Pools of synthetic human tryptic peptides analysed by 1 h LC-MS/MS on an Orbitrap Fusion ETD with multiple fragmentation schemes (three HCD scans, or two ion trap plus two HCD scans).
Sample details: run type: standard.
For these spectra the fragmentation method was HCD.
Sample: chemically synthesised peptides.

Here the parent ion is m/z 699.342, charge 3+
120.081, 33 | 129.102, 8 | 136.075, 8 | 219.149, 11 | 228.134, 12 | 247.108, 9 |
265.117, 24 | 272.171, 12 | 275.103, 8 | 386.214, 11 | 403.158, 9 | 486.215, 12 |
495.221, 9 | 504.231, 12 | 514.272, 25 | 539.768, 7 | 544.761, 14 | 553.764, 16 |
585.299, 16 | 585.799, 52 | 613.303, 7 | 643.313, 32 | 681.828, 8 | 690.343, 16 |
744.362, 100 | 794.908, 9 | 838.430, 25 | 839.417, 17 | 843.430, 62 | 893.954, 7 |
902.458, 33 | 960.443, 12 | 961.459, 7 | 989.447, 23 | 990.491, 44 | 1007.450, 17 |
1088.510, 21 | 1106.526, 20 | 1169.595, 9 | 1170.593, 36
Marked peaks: y2+ = 272.171 | y3+ = 386.214 | y4+ = 514.272 | y5+ = 643.313 | y6+ = 744.362 | y7+ = 843.430 | y8+ = 990.491 | y14++ = 794.908 | y15++ = 838.430 | y16++ = 902.458 | b9+ = 1007.450 | b9++ = 504.231 | b10+ = 1106.526 | b10++ = 553.764 | b17++ = 961.459 | y16-NH3++ = 893.954 | b2-H2O+ = 275.103 | b3-H2O+ = 403.158 | b9-H2O+ = 989.447 | b9-H2O++ = 495.221 | b10-H2O+ = 1088.510 | b10-H2O++ = 544.761 | a2+ = 265.117 | QV internal = 228.134 | Imm-F = 120.081 | Imm-Y = 136.075
Candidate peptides:
* EYQSGRGTQVFVTEQNPR: 99%
PTMs: none
Formula: C89H138N28O31
Calculated mass: 2095.0083 Da
Matched intensity: 73%
Cleavages seen: 12 of 17
Observed mass: 2095.004 Da
Order taken from the database: E1-Y2, G5-Q9